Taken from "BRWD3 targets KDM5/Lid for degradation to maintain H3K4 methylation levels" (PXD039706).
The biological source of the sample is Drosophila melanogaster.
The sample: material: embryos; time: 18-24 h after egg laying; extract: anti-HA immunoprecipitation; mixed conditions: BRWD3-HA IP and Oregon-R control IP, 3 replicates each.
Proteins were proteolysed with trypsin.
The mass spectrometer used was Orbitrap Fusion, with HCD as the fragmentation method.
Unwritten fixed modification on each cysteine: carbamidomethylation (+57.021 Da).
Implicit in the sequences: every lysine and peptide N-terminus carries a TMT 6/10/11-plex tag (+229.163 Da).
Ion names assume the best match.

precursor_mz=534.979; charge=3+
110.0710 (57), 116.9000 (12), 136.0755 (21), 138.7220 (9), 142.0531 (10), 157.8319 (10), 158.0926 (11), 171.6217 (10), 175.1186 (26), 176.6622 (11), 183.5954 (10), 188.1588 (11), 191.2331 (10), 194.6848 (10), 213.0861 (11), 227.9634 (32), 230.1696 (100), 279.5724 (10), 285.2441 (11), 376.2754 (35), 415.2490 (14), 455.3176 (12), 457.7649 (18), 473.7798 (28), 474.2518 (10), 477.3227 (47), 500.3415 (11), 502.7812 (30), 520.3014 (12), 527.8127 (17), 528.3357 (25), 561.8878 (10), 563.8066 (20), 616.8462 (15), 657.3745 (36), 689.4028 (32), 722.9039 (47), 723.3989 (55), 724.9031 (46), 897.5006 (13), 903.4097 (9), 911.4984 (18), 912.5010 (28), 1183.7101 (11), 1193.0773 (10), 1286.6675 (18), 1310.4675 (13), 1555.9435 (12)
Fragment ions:
| m/z | ion |
|---|---|
| 230.1696 | tag ion |
| 376.2754 | y1 |
| 415.2490 | b2 |
| 457.7649 | b6++ |
| 473.7798 | y6++ |
| 477.3227 | y2 |
| 500.3415 | a3 |
| 528.3357 | b3 |
| 563.8066 | b8++ |
| 657.3745 | b4 |
| 689.4028 | y4 |
| 897.5006 | b6-NH3 |
What it could be:
  QGLETRPDTK - very strong, 99%
PTMs: only the fixed ones
Elemental formula: C63[13C]8H121N17[15N]2O22
Cleavages seen: 6 of 9
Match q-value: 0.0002
Source protein: 18S rRNA (guanine-N(7))-methyltransferase (Dmel\CG10903, Q9VHW6)
Residues: 257-266
Protein's organism: Drosophila melanogaster
Stretches of unproven order: Q1-G2, T5-R6, P7-D8